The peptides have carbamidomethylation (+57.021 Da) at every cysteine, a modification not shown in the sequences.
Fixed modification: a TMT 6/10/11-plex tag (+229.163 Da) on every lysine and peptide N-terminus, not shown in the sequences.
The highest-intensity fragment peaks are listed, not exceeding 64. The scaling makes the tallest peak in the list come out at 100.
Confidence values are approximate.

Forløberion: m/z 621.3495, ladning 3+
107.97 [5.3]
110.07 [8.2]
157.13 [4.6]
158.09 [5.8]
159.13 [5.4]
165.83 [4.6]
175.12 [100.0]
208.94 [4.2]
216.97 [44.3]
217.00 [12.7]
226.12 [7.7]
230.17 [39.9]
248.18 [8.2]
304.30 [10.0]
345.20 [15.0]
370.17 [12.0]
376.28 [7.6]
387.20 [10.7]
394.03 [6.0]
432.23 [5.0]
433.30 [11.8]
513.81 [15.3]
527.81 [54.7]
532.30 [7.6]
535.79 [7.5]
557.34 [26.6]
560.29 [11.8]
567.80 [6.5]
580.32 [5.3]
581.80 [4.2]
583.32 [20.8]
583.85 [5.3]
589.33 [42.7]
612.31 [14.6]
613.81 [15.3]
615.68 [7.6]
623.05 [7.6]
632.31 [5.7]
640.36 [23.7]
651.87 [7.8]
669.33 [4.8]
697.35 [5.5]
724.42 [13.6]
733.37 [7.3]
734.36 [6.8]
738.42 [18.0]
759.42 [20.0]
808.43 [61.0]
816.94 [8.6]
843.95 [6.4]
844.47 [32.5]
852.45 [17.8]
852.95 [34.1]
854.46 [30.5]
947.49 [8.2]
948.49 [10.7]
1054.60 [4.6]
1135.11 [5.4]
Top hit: DSQHKPQPVPDR (99%)
Matched intensity: 52%
Bonds covered: 8 of 11
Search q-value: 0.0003
Organism: Rattus norvegicus
Residues whose order the peaks leave open: P6-Q7, P8-V9, P10-D11
Interpreted peaks: imm H (110.07); y1-17 (158.09); y1 (175.12); internal PQ (226.12); tag ion (230.17); b1 (345.20); y3-17 (370.17); y3 (387.20); b2 (432.23); b5^2 (527.81); a3 (532.30); b3 (560.29); y5 (583.32); parent-17^3 (615.68); b7^2 (640.36); y9^2 (651.87); b4 (697.35); b9^2 (738.42); y11^2 (759.42); y7 (808.43); b11^2 (844.47); b5 (1054.60)

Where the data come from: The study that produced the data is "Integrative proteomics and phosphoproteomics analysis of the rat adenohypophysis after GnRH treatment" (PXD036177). Organism(s): Rattus norvegicus. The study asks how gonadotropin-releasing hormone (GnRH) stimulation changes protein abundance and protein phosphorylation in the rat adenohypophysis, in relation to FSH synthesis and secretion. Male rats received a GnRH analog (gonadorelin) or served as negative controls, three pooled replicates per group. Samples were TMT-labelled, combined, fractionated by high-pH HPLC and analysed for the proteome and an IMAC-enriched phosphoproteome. Sample conditions: material: adenohypophysis; multiplexed conditions: negative control and GnRH (gonadorelin) treated. Protease used: trypsin. The instrument in this experiment was Q Exactive HF; ions were fragmented by HCD.